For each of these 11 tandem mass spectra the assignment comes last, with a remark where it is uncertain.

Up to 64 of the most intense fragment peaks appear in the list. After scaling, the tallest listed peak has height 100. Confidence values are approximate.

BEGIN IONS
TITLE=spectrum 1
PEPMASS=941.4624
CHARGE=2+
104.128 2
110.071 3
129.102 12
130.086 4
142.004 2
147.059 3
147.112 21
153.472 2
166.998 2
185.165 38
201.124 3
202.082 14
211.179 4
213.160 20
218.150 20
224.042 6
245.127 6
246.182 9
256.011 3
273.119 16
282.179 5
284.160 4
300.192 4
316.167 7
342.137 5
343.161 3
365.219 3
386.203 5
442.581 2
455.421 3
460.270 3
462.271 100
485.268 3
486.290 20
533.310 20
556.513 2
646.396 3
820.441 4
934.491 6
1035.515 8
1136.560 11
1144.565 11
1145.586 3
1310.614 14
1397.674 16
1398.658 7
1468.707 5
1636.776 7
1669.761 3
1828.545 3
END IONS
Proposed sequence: VISNASC[+71.0371]TTNC[+71.0371]LAPFAK (90%)
Peaks accounted for:
| m/z | ion |
|---|---|
| 147.112 | y1 |
| 218.150 | y2 |
| 365.219 | y3 |
| 462.271 | y4 |
| 533.310 | y5 |
| 646.396 | y6 |
| 820.441 | y7 |
| 934.491 | y8 |
| 1035.515 | y9 |
| 1136.560 | y10 |
| 1310.614 | y11 |
| 1397.674 | y12 |
| 1468.707 | y13 |
| 1669.761 | y15 |
| 213.160 | b2 |
| 300.192 | b3 |
| 485.268 | b5 |
| 129.102 | y1-H2O |
| 130.086 | y1-NH3 |
| 201.124 | y2-NH3 |
| 282.179 | b3-H2O |
| 185.165 | a2 |
| 202.082 | internal SN |
| 245.127 | internal PF |
| 273.119 | internal SNA |
| 316.167 | internal APF |
| 386.203 | internal ISNA |

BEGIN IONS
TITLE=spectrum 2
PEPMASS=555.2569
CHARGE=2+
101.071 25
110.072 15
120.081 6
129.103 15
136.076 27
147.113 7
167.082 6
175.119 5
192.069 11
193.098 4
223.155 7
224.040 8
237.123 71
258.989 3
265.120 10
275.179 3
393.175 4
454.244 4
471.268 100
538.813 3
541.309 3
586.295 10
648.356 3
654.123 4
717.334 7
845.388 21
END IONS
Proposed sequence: TYQMDPANR[Methyl] (30%)
Peaks accounted for:
| m/z | ion |
|---|---|
| 471.268 | y4 |
| 586.295 | y5 |
| 717.334 | y6 |
| 845.388 | y7 |
| 265.120 | b2 |
| 393.175 | b3 |
| 454.244 | y4-NH3 |
| 237.123 | a2 |
| 101.071 | imm. Q |
| 136.076 | imm. Y |

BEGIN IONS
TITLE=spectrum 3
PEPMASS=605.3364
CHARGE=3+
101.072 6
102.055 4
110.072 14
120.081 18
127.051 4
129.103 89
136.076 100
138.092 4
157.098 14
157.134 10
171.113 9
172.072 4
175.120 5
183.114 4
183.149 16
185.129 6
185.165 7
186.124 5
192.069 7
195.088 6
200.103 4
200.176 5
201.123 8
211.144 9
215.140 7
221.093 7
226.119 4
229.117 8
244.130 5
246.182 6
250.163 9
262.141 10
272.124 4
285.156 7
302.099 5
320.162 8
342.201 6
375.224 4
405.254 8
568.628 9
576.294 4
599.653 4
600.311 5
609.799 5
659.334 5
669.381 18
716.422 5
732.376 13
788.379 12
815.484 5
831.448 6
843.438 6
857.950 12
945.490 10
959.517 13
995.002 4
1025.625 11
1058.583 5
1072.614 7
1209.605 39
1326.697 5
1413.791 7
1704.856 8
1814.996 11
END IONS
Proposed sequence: none found

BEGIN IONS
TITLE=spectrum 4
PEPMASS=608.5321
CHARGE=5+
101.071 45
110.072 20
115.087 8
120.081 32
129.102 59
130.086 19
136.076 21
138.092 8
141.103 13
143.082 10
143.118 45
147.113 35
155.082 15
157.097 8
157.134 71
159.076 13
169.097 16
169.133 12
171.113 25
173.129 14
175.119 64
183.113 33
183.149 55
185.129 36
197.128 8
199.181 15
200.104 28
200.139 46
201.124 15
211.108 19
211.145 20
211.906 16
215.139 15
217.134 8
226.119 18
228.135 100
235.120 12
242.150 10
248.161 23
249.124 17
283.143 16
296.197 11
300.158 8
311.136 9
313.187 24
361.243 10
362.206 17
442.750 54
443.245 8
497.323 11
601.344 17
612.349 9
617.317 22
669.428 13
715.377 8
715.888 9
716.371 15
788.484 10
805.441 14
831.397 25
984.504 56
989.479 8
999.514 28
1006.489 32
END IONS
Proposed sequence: ALQAAGLEVTAIRDVTPVPHN[+0.9840]GC[+71.0371]RPPKR (85%)
Peaks accounted for:
| m/z | ion |
|---|---|
| 175.119 | y1 |
| 497.323 | y4 |
| 442.750 | y7^2 |
| 999.514 | y8 |
| 617.317 | y10^2 |
| 715.377 | y12^2 |
| 185.129 | b2 |
| 313.187 | b3 |
| 805.441 | b16^2 |
| 157.134 | a2 |
| 200.104 | internal AAG |
| 242.150 | internal AGL |
| 300.158 | internal GLE |
| 101.071 | imm. Q |
| 110.072 | imm. H |

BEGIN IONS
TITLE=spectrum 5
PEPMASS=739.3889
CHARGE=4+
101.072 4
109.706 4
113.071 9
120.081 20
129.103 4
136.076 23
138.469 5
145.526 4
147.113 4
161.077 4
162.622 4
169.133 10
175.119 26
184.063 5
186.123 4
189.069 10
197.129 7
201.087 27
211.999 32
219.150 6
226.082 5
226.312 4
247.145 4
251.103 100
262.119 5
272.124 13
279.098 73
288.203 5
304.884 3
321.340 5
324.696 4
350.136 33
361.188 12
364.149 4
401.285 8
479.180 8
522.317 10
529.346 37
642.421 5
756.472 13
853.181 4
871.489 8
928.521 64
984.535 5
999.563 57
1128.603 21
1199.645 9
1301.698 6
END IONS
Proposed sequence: TTVTGVEMFRKLLDYAEAGDNIGALLR via the M+1 peak (90%)
Molecular formula: C130H213N35O41S
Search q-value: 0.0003
Peaks accounted for:
| m/z | ion |
|---|---|
| 175.119 | y1 |
| 288.203 | y2 |
| 401.285 | y3 |
| 529.346 | y5 |
| 756.472 | y7 |
| 928.521 | y9 |
| 999.563 | y10 |
| 1128.603 | y11 |
| 1199.645 | y12 |
| 201.087 | internal AE |
| 251.103 | internal DY-CO |
| 272.124 | internal AEA |
| 279.098 | internal DY |
| 350.136 | internal DYA |
| 364.149 | internal YAE |
| 479.180 | internal DYAE |
| 120.081 | imm. F |
| 136.076 | imm. Y |

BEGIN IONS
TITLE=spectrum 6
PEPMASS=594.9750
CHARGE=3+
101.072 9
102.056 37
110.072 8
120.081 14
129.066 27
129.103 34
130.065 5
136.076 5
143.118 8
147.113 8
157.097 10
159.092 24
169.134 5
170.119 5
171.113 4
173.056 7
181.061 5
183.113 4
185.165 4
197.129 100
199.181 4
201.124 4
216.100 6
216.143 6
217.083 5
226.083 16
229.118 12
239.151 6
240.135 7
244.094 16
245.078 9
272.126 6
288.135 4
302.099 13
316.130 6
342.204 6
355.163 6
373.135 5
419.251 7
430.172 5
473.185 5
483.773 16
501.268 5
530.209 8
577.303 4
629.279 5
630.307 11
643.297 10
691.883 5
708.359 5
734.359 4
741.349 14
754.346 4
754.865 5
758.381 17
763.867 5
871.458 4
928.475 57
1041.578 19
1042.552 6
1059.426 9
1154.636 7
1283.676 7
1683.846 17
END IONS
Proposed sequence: VGDEVEIIGLQEEN[Ammonia-loss]KK (70%)
Peaks accounted for:
| m/z | ion |
|---|---|
| 147.113 | y1 |
| 501.268 | y4 |
| 630.307 | y5 |
| 758.381 | y6 |
| 871.458 | y7 |
| 928.475 | y8 |
| 1041.578 | y9 |
| 1154.636 | y10 |
| 1283.676 | y11 |
| 691.883 | y12^2 |
| 1683.846 | y15 |
| 157.097 | b2 |
| 272.126 | b3 |
| 629.279 | b6 |
| 741.349 | y6-NH3 |
| 129.103 | a2 |
| 302.099 | internal GDE |
| 342.204 | internal VEI |
| 355.163 | internal EN[Ammonia-loss]K |
| 101.072 | imm. Q |
| 102.056 | imm. E |

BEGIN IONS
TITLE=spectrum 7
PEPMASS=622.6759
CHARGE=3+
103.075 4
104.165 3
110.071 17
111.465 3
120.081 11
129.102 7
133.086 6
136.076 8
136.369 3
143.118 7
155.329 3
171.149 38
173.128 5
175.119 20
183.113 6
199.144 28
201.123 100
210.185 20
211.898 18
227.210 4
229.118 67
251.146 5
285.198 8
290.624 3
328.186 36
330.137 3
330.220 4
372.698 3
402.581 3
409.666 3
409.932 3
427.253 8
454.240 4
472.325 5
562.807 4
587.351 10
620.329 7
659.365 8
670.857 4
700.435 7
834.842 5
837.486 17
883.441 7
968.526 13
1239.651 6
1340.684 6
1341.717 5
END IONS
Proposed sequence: DIVVVTN[Deamidated]GVMHIDALIR (90%)
Molecular formula: C82H140N22O25S
Peaks accounted for:
| m/z | ion |
|---|---|
| 175.119 | y1 |
| 472.325 | y4 |
| 587.351 | y5 |
| 700.435 | y6 |
| 837.486 | y7 |
| 968.526 | y8 |
| 1239.651 | y11 |
| 620.329 | y11^2 |
| 1340.684 | y12 |
| 670.857 | y12^2 |
| 229.118 | b2 |
| 328.186 | b3 |
| 427.253 | b4 |
| 201.123 | a2 |
| 171.149 | internal VV-CO |
| 199.144 | internal VV |
| 110.071 | imm. H |

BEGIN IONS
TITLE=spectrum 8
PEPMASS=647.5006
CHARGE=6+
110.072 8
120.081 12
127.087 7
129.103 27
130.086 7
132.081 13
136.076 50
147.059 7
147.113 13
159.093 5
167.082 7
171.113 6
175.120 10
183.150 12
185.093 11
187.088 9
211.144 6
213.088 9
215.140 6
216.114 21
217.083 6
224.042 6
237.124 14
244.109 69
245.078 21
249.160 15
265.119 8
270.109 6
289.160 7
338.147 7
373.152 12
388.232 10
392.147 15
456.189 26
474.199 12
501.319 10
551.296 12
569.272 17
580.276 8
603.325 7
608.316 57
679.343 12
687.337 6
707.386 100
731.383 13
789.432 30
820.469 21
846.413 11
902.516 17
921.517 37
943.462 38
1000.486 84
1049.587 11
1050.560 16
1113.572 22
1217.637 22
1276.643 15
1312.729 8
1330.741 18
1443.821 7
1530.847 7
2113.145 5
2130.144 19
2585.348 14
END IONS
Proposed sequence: EAHELVKPILEAISAKVDGEPC[+71.0371]TTYIGPDGAGHYVK via the M+1 peak (90%)
Peaks accounted for:
| m/z | ion |
|---|---|
| 147.113 | y1 |
| 603.325 | y5 |
| 731.383 | y7 |
| 846.413 | y8 |
| 943.462 | y9 |
| 1000.486 | y10 |
| 1113.572 | y11 |
| 1276.643 | y12 |
| 338.147 | b3 |
| 580.276 | b5 |
| 679.343 | b6 |
| 1330.741 | b12 |
| 1443.821 | b13 |
| 1530.847 | b14 |
| 2130.144 | b20 |
| 129.103 | y1-H2O |
| 130.086 | y1-NH3 |
| 789.432 | b7-H2O |
| 1312.729 | b12-H2O |
| 2113.145 | b20-NH3 |
| 2585.348 | b24-H2O |
| 270.109 | internal GPD |
| 373.152 | internal PC[+71.0371]T |
| 474.199 | internal PC[+71.0371]TT |
| 110.072 | imm. H |
| 136.076 | imm. Y |

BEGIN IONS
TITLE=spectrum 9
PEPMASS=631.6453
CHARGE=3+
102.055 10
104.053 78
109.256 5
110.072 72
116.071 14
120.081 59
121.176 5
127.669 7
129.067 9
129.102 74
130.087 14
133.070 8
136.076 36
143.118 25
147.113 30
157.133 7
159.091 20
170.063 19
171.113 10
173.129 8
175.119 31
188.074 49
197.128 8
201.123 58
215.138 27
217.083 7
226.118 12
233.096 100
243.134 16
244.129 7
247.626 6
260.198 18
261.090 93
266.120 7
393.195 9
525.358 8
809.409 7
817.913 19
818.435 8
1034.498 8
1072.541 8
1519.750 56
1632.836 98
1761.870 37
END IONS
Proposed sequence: no reliable match

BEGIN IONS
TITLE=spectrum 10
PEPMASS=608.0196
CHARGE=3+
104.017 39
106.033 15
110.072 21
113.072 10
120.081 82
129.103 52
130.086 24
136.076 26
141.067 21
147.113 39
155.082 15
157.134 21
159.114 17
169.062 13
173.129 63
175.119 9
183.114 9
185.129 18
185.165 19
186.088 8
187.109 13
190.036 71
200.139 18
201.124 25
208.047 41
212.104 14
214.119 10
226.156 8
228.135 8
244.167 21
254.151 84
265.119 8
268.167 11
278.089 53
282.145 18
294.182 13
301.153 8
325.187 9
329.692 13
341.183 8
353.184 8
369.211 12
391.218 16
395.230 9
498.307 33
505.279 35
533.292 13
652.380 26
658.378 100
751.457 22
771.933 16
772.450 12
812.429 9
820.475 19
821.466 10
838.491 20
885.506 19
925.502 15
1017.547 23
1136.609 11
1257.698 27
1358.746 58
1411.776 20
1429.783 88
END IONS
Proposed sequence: KGVNVPGVSVNLPGITE[Methyl]K (40%)
Peaks accounted for:
| m/z | ion |
|---|---|
| 147.113 | y1 |
| 391.218 | y3 |
| 658.378 | y6 |
| 329.692 | y6^2 |
| 885.506 | y8 |
| 498.307 | b5 |
| 652.380 | b7 |
| 751.457 | b8 |
| 838.491 | b9 |
| 129.103 | y1-H2O |
| 130.086 | y1-NH3 |
| 187.109 | y3-H2O^2 |
| 268.167 | b3-NH3 |
| 820.475 | b9-H2O |
| 821.466 | b9-NH3 |
| 254.151 | internal VPG |
| 301.153 | internal SVN |
| 325.187 | internal NLP |
| 341.183 | internal PGVS |

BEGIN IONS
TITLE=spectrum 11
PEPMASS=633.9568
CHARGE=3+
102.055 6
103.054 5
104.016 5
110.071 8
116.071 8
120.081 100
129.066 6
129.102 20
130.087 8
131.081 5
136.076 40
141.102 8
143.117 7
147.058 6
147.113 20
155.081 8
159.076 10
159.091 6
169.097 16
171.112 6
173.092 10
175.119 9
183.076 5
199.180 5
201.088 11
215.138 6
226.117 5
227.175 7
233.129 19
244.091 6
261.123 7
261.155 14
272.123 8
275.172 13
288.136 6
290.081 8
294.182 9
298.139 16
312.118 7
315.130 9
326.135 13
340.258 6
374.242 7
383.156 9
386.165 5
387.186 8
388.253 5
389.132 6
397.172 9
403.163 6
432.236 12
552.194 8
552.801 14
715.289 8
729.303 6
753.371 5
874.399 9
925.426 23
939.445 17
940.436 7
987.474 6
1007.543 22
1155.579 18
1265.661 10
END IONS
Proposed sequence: EAE[Methyl]AAGADFVGDTDYINK (25%); alternatively EAEAAGAD[Methyl]FVGDTDYINK (5%)
Peaks accounted for (top candidate):
| m/z | ion |
|---|---|
| 147.113 | y1 |
| 261.155 | y2 |
| 131.081 | y2^2 |
| 374.242 | y3 |
| 753.371 | y6 |
| 925.426 | y8 |
| 201.088 | b2 |
| 729.303 | b8 |
| 129.102 | y1-H2O |
| 130.087 | y1-NH3 |
| 183.076 | b2-H2O |
| 326.135 | b3-H2O |
| 397.172 | b4-H2O |
| 102.055 | a1 |
| 173.092 | a2 |
| 244.091 | internal GAD |
| 272.123 | internal VGD |
| 315.130 | internal AGAD |
| 389.132 | internal GDTD |
| 120.081 | imm. F |
| 136.076 | imm. Y |

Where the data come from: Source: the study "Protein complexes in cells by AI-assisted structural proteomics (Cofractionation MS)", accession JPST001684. Origin (species): Bacillus subtilis subsp. subtilis str. 168. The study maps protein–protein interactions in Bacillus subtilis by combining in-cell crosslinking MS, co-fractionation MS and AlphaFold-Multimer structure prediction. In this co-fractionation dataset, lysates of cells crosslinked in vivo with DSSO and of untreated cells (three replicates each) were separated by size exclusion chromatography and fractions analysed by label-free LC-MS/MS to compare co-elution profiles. Digestion of the proteins employed trypsin. Instrument: Q Exactive.